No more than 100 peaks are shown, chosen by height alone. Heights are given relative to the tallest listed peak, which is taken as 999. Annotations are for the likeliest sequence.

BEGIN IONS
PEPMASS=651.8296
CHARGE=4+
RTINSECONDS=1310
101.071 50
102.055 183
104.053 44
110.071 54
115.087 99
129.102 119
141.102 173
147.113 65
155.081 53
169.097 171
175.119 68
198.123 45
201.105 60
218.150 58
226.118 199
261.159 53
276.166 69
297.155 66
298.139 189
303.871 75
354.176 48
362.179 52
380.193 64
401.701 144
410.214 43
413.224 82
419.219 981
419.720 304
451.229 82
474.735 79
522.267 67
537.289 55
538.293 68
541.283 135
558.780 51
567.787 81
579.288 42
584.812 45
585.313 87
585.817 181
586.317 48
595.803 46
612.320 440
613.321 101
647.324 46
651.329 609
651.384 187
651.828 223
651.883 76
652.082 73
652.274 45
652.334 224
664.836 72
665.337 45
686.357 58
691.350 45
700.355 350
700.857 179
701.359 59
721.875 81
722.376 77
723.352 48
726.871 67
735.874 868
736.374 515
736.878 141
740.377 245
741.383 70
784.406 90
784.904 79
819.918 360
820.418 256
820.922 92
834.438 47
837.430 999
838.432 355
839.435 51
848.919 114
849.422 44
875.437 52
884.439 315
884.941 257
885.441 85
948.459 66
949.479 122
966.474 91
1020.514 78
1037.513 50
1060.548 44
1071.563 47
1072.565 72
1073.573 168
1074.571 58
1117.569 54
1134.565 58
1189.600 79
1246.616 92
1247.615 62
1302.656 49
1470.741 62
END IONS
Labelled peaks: imm. Q at 101.07; imm. E at 102.06; imm. H at 110.07; a2+ at 141.10; internal PG at 155.08; b2+ at 169.10; y1+ at 175.12; a3+ at 198.12; b3+ at 226.12; y2+ at 276.17; internal PQA at 297.16; internal PAE at 298.14; internal GPQA at 354.18; y6-NH3++ at 362.18; internal PGPQ at 380.19; y7-H2O++ at 410.21; y3+ at 413.22; y7++ at 419.22; y7++ 13C at 419.72; b5+ at 451.23; y8-H2O++ at 474.74; b6+ at 522.27; y4+ at 541.28; y10-H2O++ at 558.78; y10++ at 567.79; b7+ at 579.29; y5+ at 612.32; y5+ 13C at 613.32; p-H2O++++ at 647.32; p++++ at 651.83; p++++ 13C at 652.08; b15++ at 664.84; b15++ 13C at 665.34; b16-H2O++ at 691.35; b16++ at 700.36; b16++ 13C at 700.86; b16++ 13C2 at 701.36; y6-NH3+ at 723.35; b17-H2O++ at 726.87; b17++ at 735.87; b17++ 13C at 736.37; b17++ 13C2 at 736.88; y6+ at 740.38; y6+ 13C at 741.38; b18++ at 784.41; b18++ 13C at 784.90; b19++ at 819.92; b19++ 13C at 820.42; b19++ 13C2 at 820.92; y7+ at 837.43; y7+ 13C at 838.43; y7+ 13C2 at 839.44; b20-H2O++ at 875.44; b20++ at 884.44; b20++ 13C at 884.94; b20++ 13C2 at 885.44; y8-H2O+ at 948.46; y8+ at 966.47; y9+ at 1037.51; y10+ at 1134.57; p++ at 1302.66; b17+ at 1470.74
Possible sequences:
* APGPQAGPGPGVRDAAAPAEPQAQHTR, very strong
Mods: none; Chemical formula: C110H174N38O36; Theoretical neutral mass: 2603.2953 Da; From protein: Wolframin (WFS1, O76024); Taxon: Homo sapiens

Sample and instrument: The analysed material came from Homo sapiens. The sample: material: right atrium biopsy; clinical group: mitral valve regurgitation; fraction: 9. Peptides were generated by digestion with trypsin. MS instrument: Q Exactive | fragmentation: HCD.